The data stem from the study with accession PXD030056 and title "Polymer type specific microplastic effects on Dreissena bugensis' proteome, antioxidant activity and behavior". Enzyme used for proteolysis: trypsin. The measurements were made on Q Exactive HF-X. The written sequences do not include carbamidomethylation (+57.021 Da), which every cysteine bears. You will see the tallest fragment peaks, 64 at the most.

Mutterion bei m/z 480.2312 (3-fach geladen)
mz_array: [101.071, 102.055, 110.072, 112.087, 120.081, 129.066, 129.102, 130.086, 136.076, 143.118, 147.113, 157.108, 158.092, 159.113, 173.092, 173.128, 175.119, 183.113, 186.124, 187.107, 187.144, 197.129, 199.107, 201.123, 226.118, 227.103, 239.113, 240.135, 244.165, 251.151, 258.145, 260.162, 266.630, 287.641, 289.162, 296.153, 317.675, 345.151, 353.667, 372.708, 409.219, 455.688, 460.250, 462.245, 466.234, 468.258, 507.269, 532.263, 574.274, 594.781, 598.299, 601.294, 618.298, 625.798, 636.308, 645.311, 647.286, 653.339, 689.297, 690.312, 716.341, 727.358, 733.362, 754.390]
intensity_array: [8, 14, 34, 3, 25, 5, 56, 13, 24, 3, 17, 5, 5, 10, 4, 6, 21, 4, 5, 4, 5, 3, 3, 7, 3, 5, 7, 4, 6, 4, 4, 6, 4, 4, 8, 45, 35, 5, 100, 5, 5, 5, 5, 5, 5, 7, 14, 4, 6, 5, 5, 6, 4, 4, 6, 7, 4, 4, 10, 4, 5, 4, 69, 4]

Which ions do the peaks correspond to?
b5++ 353.667
y6 733.362
b4++ 296.153
imm(F) 120.081
imm(Y) 136.076
y1 175.119
imm(E) 102.055
y4 507.269
b5-NH3 689.297
imm(Q) 101.071
b4-NH3 574.274
y5 636.308
y1-NH3 158.092
b5-NH3++ 345.151
b2++ 157.108
int(PE) 227.103
y6-NH3 716.341
y5-H2O 618.298
b4-NH3++ 287.641
imm(R-NH3) 112.087
int(PE-CO) 199.107

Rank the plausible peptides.
RRYDDPEFQGR, 0.99

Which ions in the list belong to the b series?
b2, b4 and b5.

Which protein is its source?
Uncharacterized protein (DPMN_104814, A0A9D4K1Y1, Dreissena polymorpha), residues 540 to 550; number of other genes with the same peptide: 1.

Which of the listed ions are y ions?
y1, y4, y5 and y6.